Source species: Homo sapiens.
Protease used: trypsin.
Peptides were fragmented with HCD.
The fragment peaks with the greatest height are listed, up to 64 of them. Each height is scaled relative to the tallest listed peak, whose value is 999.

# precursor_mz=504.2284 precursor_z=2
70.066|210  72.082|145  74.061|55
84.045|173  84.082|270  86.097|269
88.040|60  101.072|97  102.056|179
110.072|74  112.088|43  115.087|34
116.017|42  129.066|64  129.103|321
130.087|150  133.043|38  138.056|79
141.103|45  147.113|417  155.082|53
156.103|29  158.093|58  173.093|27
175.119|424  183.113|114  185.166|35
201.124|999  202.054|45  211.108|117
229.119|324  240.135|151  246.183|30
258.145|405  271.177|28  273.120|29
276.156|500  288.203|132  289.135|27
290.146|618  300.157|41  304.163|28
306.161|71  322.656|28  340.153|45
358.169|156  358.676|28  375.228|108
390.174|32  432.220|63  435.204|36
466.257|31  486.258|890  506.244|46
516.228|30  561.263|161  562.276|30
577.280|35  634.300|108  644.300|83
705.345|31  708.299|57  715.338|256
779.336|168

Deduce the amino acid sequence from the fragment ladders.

The precursor appears at m/z 504.2284 with charge 2+; its neutral mass is 1006.442 Da.

y ladder as read from the C-terminus, with water plus a proton (19.018) as the base:
y1 175.119: +156.101 = R
y2 304.163: +129.044 = E
y3 432.220: +128.057 = Q
y4 561.263: +129.043 = E
y5 708.299: +147.036 = M(+15.99)
y6 779.336: +71.037 = A
From: last y ion; to: whole peptide (MH+); difference: 228.11 = a mass that would fit D + L/I, or E + V

b series (read from the N-terminus; start 1.007, a proton):
b2 229.119: +228.112 = a mass that would fit D + L/I, or E + V, or M + P
b3 300.157: +71.038 = A

Sequence with mass gaps: [228.112 Da]AM[Oxidation]EQER.

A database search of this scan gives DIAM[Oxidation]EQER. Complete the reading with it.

228.112: DI, 228.111 by calculation
Total: 1006.439 Da calculated, 1006.442 Da from the precursor.

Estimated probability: 99%
Assignments: a2 (201.124), y1 (175.119), b2 (229.119), imm L/I (86.097), y6-CH4SO (715.338), imm E (102.056), imm E-H2O (84.045), y6 (779.336), y4 (561.263), b2-H2O (211.108), imm Q (101.072), y5-CH4SO (644.300), y3 (432.220), a1 (88.040), y1-NH3 (158.093), y5 (708.299), imm R-NH3 (112.088), b3 (300.157), y6(2+) (390.174), y2 (304.163)